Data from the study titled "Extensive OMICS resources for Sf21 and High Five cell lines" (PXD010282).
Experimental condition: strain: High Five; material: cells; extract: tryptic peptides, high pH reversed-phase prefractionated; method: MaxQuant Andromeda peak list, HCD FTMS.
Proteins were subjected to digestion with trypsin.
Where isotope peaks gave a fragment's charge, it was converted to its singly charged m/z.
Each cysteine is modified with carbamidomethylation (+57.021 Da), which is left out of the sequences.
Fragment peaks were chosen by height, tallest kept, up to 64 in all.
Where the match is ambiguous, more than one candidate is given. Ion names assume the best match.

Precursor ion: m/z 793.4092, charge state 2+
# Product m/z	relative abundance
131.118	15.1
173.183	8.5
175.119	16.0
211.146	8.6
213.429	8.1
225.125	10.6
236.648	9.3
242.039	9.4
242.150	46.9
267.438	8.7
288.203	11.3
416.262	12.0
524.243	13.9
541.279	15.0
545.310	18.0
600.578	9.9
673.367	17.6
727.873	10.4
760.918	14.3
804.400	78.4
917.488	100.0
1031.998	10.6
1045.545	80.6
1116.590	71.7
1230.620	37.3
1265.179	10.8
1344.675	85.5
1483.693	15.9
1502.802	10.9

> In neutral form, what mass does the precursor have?
By the relation M = (m/z − 1.00728) × 2, M is 1584.804 Da.

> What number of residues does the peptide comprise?
The peptide has 13 residues.

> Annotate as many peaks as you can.
- 175.119: y1
- 225.125: b2-NH3
- 242.150: b2
- 288.203: y2
- 416.262: y3
- 524.243: b5-NH3
- 541.279: b5
- 545.310: y4
- 673.367: y5
- 727.873: y12-H2O^2
- 804.400: y6
- 917.488: y7
- 1045.545: y8
- 1116.590: y9
- 1230.620: y10
- 1344.675: y11

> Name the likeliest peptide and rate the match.
* LQNNAQLMQEQIR, confident, 99%

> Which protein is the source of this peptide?
Structural maintenance of chromosomes protein 5 (LOC113499235, A0A7E5W5D6, Trichoplusia ni), residues 192 to 204; the same sequence is also encoded elsewhere (other genes: 1).

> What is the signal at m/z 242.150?
It is b2 at m/z 242.150: the first 2 residues (LQ), charge 1+.

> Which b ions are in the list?
b2 and b5.

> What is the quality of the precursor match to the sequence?
The deviation from the calculated m/z of 793.4094 is -0.2 ppm.